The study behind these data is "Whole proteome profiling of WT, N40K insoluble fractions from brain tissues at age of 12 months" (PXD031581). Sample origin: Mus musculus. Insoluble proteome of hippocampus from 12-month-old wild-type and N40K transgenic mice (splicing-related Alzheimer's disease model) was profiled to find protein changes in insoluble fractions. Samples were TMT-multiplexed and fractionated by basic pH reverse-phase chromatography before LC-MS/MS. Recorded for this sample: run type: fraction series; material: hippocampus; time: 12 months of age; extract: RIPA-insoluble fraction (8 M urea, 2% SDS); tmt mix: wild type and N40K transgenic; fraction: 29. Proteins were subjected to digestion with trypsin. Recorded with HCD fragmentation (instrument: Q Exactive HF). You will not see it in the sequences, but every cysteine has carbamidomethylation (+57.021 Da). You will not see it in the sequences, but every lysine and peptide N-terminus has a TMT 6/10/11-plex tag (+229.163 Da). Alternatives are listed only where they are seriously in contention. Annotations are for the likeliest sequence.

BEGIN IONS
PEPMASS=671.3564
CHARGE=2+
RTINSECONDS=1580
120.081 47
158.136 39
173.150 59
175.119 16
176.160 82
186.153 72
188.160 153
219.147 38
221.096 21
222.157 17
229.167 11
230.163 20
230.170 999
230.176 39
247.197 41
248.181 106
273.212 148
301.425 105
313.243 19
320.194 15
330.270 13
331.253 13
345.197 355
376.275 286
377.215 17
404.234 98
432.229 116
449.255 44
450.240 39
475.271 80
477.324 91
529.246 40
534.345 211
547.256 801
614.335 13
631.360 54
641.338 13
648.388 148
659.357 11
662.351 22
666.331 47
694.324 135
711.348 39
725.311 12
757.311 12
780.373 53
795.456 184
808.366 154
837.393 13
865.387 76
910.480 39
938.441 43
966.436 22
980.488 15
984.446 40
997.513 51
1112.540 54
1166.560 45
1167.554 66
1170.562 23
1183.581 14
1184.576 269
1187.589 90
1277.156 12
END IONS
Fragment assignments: 376.28 y1; 477.32 y2; 534.35 y3; 648.39 y4; 795.46 y5; 910.48 y6; 997.51 y7; 345.20 b1; 432.23 b2; 547.26 b3; 694.32 b4; 808.37 b5; 865.39 b6; 966.44 b7; 631.36 y4-17; 980.49 y7-17; 529.25 b3-18; 404.23 a2; 666.33 a4; 780.37 a5; 837.39 a6; 938.44 a7; 662.35 p-18(2+); 120.08 imm(F); 230.17 cleaved tag
Top hit: DSDFNGTK
Estimated confidence: very high, 99%
Close rivals: none
Elemental formula: C52[13C]8H94N12[15N]2O20; Calculated mass: 1340.6978 Da; Intensity explained: 68%; Cleavages seen: 7 of 7; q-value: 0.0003